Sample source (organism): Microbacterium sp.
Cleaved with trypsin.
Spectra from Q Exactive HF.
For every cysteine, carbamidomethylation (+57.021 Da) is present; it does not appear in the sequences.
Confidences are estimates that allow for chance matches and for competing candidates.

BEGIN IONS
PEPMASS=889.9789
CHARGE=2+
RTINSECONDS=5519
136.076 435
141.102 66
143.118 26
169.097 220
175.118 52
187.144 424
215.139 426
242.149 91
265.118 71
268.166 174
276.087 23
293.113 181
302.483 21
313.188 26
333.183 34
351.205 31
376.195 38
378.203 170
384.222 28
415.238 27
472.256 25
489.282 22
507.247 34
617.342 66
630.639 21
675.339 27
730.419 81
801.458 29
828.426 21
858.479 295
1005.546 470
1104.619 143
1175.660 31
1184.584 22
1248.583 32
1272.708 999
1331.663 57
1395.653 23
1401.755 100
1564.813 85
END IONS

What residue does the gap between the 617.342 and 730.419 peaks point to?
A residue mass of 113.084, that of leucine or isoleucine (L/I), matches the observed gap of 113.077.

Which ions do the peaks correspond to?
imm Y 136.076, internal-PA-CO 141.102, internal-PA 169.097, y1 175.118, a2 187.144, b2 215.139, internal-LQ 242.149, internal-YE-CO 265.118, internal-PAV 268.166, internal-YE 293.113, internal-ALQ 313.188, y3 376.195, b3 378.203, internal-PAVF 415.238, y4-NH3 472.256, y4 489.282, b4 507.247, y5 617.342, b6 675.339, y6 730.419, y7 801.458, y8 858.479, y9 1005.546, y10 1104.619, y11 1175.660, y12 1272.708, y13 1401.755, y14 1564.813

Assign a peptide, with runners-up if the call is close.
TLYEPAVFGALQLSNR
Confidence in the match: 99%

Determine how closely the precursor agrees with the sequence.
The error is +3.9 ppm relative to the theoretical m/z of 889.9754.

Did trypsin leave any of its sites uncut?
The peptide contains none.

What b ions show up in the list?
b2, b3, b4 and b6.